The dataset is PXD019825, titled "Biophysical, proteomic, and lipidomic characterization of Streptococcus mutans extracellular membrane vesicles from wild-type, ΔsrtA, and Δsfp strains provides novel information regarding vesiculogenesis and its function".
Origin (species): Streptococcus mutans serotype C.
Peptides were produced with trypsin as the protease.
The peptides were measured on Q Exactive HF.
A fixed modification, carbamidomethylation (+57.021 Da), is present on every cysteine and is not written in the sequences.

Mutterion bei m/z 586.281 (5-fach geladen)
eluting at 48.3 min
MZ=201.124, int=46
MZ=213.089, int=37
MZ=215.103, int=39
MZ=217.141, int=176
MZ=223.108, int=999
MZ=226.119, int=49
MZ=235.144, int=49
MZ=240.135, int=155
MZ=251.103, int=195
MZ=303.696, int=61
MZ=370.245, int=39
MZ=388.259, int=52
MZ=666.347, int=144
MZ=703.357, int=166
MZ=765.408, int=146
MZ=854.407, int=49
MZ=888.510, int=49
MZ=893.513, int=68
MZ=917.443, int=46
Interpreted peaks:
| m/z | ion |
|---|---|
| 388.259 | y3 +QIK |
| 666.347 | y5 +YD |
| 765.408 | y6 +V |
| 893.513 | y7 +K |
| 703.357 | y11++ |
| 917.443 | y15++ |
| 251.103 | b2 +SY |
| 370.245 | y3-H2O |
| 223.108 | a2 |
| 201.124 | internal TV |
| 213.089 | internal PD |
| 215.103 | internal VD |
Candidate peptides:
  SYVDSNDANKTVNNPDYHKVYDQIK | fairly high
PTMs: none; Formula: C127H191N35O45; Protein's organism: Streptococcus mutans